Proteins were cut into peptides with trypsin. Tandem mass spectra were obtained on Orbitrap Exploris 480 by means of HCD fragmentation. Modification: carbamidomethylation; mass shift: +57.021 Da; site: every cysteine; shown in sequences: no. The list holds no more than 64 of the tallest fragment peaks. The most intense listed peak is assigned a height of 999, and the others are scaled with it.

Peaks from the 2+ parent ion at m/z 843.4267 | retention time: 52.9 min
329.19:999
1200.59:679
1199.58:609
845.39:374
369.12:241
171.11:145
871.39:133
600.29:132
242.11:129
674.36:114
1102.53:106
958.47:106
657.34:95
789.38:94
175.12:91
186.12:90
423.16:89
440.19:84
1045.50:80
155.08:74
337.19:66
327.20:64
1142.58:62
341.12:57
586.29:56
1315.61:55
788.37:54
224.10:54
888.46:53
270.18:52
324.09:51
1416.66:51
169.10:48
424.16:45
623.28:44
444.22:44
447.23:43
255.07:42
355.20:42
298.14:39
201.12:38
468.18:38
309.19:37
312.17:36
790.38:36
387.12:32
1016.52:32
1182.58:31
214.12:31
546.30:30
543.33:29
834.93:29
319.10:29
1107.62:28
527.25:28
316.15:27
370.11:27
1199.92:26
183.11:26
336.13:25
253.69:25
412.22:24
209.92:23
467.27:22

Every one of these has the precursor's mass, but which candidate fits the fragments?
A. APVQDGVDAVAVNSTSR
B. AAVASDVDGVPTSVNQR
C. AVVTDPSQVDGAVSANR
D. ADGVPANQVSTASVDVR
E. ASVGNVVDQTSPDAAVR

C, peptide AVVTDPSQVDGAVSANR. Count of matched b and y ions: 2 for A, 1 for B, 12 for C, 1 for D and 1 for E.

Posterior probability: 99%
Ions assigned:
1200.59,y12
171.11,b2
674.36,y7
657.34,y7-NH3
789.38,y8
175.12,y1
1315.61,y13
888.46,y9
270.18,b3
1416.66,y14
447.23,y4
298.14,int VTD-H2O
1016.52,y10
1182.58,y12-H2O
546.30,y5
834.93,parent-NH3²⁺
316.15,int VTD